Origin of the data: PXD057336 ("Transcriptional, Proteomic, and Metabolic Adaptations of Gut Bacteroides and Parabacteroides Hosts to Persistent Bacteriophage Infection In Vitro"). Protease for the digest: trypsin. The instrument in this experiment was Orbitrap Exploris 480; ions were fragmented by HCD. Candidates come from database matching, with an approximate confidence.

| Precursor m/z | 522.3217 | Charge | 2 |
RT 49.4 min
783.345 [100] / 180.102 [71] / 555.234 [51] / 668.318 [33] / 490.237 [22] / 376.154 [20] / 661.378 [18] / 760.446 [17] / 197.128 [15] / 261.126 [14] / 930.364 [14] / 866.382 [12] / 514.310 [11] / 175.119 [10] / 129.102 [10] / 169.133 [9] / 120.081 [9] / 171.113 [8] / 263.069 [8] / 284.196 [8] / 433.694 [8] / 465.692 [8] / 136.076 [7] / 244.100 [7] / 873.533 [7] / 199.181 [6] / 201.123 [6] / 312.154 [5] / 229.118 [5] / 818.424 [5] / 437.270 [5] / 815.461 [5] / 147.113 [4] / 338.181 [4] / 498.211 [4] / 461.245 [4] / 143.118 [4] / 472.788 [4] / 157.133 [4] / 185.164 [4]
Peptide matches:
#1 VAIVFPNKR (prob. 0.99)
Chemical formula: C49H82N14O11; Theoretical neutral mass: 1042.6287 Da; Precursor mass error: +0.1 ppm; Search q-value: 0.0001; Order not fixed by the main ion series: P6-K8
Peaks accounted for:
  175.12 y1
  514.31 y4
  661.38 y5
  760.45 y6
  873.53 y7
  437.27 y7^2
  472.79 y8^2
  171.11 b2
  284.20 b3
  143.12 a2
  120.08 imm(F)
Likely interfering peptide: LM(ox)DIGC(cam)YR (2+, m/z 522.24): b2 261.13, y2 338.18, b3 376.15, y3 498.21, y4 555.23, y5 668.32, y6 783.35